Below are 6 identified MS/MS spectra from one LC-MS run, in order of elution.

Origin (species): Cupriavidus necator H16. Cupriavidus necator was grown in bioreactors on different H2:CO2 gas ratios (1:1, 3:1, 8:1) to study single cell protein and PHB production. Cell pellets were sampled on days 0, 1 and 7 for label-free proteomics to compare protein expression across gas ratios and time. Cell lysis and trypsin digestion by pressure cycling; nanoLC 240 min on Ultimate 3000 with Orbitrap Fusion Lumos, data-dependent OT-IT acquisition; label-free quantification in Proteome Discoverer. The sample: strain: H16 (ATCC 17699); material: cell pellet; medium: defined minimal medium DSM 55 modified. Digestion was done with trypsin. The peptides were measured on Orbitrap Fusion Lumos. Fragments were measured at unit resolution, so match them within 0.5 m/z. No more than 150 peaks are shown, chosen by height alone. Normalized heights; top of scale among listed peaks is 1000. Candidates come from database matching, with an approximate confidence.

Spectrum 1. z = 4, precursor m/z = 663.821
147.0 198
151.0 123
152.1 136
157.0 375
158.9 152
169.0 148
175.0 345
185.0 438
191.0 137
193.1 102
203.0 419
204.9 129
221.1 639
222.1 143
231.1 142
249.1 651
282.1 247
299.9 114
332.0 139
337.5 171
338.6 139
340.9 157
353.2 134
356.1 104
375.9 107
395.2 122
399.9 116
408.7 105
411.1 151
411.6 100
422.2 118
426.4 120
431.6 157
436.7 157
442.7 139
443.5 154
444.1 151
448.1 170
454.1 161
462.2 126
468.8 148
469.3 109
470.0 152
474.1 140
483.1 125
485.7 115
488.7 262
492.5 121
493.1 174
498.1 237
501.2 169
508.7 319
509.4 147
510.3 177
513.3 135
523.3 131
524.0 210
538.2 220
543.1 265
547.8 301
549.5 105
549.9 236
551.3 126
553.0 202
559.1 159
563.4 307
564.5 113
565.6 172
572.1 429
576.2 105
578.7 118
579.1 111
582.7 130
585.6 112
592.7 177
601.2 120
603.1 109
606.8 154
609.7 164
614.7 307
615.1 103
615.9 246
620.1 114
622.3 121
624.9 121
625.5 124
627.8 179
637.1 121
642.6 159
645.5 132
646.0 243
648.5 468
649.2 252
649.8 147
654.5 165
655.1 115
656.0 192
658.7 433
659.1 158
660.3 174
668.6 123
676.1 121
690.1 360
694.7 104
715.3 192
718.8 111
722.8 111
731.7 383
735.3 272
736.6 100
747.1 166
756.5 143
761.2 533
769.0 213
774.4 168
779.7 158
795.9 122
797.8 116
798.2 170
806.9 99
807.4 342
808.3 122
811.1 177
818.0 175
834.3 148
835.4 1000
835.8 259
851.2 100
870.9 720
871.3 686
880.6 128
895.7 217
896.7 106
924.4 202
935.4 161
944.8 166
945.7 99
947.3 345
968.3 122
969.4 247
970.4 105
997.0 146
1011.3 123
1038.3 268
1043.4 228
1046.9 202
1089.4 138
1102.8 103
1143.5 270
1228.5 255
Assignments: b15^2 at 761.2, y13^2 at 658.7, b2 at 203.0, y14^2 at 731.7, a2 at 175.0, y10^2 at 508.7, y12 at 1228.5, y1 at 147.0, y5 at 501.2
Match: TTEGTPEKGAM(ox)AFSPDGSHAYAALVK
Estimated confidence: probable, 90%
Formula: C115H178N30O40S; Bonds covered: 8 of 25

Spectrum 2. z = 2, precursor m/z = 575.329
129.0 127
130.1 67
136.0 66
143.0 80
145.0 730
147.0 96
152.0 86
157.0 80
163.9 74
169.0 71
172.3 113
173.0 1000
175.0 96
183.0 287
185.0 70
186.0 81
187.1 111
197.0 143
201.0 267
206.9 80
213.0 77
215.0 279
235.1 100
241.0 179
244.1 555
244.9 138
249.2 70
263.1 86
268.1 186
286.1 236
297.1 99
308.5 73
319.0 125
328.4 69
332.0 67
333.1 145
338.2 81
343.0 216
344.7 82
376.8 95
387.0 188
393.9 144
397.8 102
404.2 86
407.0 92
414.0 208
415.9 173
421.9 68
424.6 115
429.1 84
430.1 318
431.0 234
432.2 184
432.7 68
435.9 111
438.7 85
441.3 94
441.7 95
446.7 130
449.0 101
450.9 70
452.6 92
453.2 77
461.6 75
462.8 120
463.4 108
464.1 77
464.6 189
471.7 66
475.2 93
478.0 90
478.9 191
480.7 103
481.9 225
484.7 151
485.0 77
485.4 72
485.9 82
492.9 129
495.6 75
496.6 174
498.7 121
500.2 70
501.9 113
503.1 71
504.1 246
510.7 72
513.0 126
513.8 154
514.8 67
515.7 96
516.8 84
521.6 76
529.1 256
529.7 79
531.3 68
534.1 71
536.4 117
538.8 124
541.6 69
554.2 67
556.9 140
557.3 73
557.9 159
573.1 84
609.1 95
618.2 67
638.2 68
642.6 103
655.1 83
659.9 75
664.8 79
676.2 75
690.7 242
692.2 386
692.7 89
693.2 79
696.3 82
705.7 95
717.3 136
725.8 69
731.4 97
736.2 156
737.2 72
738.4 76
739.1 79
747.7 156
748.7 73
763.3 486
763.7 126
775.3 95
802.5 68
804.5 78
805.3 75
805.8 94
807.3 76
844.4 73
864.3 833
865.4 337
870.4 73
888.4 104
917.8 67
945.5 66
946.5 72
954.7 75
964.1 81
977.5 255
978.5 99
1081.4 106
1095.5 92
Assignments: b2 at 173.0, y8 at 864.3, a2 at 145.0, y2 at 244.1, y7 at 763.3, y6 at 692.2, y8 13C at 865.4, y4 at 430.1, y9 at 977.5, b3 at 286.1, y3 at 343.0, b4 at 387.0, b3-18 at 268.1, y1-18 at 129.0, b9-18 at 888.4, y9 13C at 978.5, y1 at 147.0, b8 at 807.3, Imm-Y at 136.0
Match: TALTAYVSVPK
Estimated confidence: confident, 99%
Formula: C53H88N12O16; Bonds covered: 8 of 10; Protein match: Nitrous-oxide reductase (nosZ, Q59105)

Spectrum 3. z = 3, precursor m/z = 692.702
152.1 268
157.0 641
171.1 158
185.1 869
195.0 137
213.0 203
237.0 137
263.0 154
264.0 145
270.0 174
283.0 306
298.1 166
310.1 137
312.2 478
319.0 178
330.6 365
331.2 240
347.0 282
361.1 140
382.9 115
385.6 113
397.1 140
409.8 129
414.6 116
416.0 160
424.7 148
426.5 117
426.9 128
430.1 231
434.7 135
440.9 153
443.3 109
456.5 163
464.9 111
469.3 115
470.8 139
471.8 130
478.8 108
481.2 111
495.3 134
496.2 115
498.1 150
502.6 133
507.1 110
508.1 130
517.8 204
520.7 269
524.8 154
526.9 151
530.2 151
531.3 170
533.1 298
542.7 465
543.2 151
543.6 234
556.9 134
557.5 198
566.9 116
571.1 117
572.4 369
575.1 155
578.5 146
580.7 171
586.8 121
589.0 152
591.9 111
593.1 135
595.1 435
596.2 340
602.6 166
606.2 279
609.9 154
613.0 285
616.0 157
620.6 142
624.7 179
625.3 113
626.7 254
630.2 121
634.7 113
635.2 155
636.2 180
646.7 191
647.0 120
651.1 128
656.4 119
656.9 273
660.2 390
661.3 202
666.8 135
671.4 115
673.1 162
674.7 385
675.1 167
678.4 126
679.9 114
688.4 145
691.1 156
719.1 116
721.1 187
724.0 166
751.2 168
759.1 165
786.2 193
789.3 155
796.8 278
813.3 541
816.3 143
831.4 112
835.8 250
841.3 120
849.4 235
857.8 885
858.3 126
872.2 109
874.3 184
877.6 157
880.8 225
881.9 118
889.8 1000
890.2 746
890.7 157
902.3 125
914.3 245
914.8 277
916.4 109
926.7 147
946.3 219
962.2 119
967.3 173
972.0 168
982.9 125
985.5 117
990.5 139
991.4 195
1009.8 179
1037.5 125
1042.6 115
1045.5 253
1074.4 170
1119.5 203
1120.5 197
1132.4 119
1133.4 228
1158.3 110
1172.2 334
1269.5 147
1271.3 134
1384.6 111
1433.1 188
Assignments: y16^2 at 889.8, b2 at 185.1, a2 or y1-18 at 157.0, y6 at 660.2, y6^2 at 330.6, b10 at 1045.5, y6 13C at 661.3, b3 at 298.1, y7 at 789.3, y10 at 1132.4, y10^2 at 566.9
Match: AIIPANINHTELEPM(ox)AIGR
Estimated confidence: probable, 90%
Formula: C90H150N26O28S; Bonds covered: 6 of 18; Protein match: Phosphomethylpyrimidine synthase (thiC, Q0KF34)

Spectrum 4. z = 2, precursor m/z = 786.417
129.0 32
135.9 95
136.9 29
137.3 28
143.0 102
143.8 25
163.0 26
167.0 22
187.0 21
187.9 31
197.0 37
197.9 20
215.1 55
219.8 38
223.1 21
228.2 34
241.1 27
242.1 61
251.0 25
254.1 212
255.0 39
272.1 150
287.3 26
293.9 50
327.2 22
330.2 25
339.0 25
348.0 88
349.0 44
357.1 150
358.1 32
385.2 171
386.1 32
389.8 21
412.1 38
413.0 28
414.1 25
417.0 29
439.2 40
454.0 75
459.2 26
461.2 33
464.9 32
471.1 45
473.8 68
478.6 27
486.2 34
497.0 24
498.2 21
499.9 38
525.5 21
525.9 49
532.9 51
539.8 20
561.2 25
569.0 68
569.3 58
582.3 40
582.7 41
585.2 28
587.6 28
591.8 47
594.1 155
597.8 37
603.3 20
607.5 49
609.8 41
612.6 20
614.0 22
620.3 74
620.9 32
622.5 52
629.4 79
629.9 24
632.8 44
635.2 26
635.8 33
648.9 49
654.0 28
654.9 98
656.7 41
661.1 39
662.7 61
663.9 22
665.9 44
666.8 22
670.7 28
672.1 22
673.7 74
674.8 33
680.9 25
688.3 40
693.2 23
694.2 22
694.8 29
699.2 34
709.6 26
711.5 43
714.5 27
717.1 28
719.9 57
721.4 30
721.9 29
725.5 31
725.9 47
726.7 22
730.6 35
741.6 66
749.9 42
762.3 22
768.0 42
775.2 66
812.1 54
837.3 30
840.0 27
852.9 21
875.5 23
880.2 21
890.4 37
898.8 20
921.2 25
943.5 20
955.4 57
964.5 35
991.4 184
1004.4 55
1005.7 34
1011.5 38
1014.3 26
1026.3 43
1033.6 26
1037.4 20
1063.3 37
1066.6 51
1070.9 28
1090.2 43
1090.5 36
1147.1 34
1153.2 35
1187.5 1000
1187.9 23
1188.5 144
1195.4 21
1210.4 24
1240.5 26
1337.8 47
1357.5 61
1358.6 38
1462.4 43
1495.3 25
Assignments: y10 at 1187.5, b3-18 at 254.1, y8 at 991.4, b4 at 385.2, y10^2 at 594.1, b3 at 272.1, a4 at 357.1, y6 at 775.2, b2 at 215.1, b10 at 1011.5, y7 at 890.4, b2-18 at 197.0, y9 at 1090.5, b4 13C at 386.1, y4 at 561.2
Match: LTGIPVTDLTQEER
Estimated confidence: confident, 99%
Formula: C67H114N18O25; Bonds covered: 8 of 13; Protein match: ATP-dependent Clp protease ATP-binding subunit (clpC2, Q0K1F3)

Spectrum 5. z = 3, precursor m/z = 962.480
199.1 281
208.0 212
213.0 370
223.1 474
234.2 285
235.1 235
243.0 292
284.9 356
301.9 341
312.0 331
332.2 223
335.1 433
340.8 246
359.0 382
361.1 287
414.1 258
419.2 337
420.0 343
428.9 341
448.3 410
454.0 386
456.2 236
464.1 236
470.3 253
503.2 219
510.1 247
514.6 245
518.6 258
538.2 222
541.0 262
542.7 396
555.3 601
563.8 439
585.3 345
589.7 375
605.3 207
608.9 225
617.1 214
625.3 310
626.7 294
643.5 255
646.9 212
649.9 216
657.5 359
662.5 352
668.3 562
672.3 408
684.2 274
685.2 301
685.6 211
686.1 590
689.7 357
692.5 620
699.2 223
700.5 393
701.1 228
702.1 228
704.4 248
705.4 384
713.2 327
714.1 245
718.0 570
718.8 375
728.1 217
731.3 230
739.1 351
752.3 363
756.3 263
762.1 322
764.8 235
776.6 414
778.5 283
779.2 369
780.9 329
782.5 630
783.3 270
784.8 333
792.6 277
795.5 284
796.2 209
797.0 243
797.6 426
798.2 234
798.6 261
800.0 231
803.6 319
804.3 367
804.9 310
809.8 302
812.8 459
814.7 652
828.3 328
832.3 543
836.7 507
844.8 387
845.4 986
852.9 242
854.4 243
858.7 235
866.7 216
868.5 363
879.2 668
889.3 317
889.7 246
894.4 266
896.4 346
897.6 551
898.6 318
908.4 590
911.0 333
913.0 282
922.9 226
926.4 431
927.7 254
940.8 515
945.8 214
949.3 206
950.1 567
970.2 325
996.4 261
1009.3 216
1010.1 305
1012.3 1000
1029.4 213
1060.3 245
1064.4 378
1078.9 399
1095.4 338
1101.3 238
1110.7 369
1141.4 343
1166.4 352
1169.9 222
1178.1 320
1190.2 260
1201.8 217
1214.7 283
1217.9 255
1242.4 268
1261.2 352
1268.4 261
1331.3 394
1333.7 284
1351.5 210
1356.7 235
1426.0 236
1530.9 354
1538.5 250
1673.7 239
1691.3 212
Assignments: y9 at 1012.3, y15^2 at 845.4, b5 at 555.3, b6 at 668.3, y3 at 335.1, y4 at 448.3, y21^2 at 1166.4, b8 at 896.4, y16^2 at 889.3, y2 at 234.2, b2 at 199.1, y14^2 at 797.0, b5-17 at 538.2, y17^2 at 945.8
Match: VVINELEVVNSPGFM(ox)TQSQDAYLTSK
Estimated confidence: probable, 90%
Formula: C126H201N31O44S; Bonds covered: 12 of 25; Protein match: BON domain-containing protein (H16_A3577, Q0K5T6)

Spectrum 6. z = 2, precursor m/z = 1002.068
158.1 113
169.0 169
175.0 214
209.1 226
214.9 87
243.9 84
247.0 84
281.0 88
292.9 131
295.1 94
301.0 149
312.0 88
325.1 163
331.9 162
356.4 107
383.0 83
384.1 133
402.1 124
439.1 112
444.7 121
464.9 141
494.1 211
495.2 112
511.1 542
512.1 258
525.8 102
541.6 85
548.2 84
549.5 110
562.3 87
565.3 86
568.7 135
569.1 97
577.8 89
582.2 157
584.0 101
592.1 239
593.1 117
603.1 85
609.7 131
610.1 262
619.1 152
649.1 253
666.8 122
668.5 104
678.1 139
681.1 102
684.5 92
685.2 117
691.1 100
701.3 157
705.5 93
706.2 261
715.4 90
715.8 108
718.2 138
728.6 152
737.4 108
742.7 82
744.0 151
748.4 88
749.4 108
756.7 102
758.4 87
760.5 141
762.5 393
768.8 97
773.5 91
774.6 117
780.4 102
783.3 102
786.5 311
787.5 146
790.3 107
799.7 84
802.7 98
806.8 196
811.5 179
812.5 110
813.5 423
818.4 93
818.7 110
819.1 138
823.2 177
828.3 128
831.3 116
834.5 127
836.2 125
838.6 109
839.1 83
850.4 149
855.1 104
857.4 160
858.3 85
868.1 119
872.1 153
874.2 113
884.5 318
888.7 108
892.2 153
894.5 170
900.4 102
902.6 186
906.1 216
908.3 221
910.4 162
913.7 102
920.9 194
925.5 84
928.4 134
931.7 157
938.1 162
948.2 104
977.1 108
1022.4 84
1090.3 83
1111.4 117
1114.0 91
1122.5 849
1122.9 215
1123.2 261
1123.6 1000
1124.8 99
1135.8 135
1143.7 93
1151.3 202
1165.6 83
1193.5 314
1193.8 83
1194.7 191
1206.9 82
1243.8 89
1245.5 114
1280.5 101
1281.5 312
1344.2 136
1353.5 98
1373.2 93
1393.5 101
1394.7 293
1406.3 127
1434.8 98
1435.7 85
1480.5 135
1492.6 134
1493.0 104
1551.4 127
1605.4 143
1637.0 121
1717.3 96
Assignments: y11 at 1122.5, b5 at 511.1, y8 at 813.5, y12 at 1193.5, b6 at 610.1, b7-17 at 706.2, b6-18 at 592.1, y1 at 175.0, b5-17 at 494.1, y9-18 at 894.5, b3 at 325.1, a6 at 582.2, y13 at 1280.5
Match: (pyro)-QVNGEVLSAPLVGNGLVVVR
Estimated confidence: probable, 90%
Formula: C89H151N25O27; Bonds covered: 8 of 19; Protein match: Outer membrane protein assembly factor BamB (bamB, Q0K965)